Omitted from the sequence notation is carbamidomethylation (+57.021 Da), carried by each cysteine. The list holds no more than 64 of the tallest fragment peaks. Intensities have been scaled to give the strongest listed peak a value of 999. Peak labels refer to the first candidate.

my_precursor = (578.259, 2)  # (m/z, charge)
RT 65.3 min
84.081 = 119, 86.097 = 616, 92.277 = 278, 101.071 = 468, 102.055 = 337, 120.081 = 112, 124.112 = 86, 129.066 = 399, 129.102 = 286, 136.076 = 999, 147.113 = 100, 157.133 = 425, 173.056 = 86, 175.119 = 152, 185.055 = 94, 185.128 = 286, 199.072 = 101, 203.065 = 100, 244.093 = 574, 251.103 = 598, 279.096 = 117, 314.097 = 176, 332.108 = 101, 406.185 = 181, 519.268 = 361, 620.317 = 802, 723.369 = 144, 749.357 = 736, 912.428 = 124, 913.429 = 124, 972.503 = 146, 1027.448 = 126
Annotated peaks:
y1+ +R	175.119
y3+ +CA	406.185
y4+ +I	519.268
y5+ +T	620.317
y6+ +E	749.357
y7+ +Y	912.428
y8+ +D	1027.448
b2+ +GA	129.066
b3+ +D	244.093
a2+	101.071
int DY-CO	251.103
int DY	279.096
Imm-L/I	86.097
Imm-E	102.055
Imm-Y	136.076
y7+ iso1	913.429
Candidates:
* GADYETICAR	very high
Molecular formula: C47H74N14O18S; Matched intensity: 72%; Protein match: Glyceraldehyde-3-phosphate dehydrogenase (gapC3, B8C247); Residues: 253-262; Neutral mass: 1154.503 Da

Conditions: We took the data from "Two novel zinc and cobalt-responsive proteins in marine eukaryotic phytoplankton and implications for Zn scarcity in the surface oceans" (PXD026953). Conditions of this sample: organism: Thalassiosira pseudonana; strain: CCMP1335; material: whole cells; treatment: zinc added (no cobalt); time: log phase; medium: EDTA-buffered trace metal seawater medium. Peptides were generated by digestion with trypsin. The spectra were recorded on Q Exactive.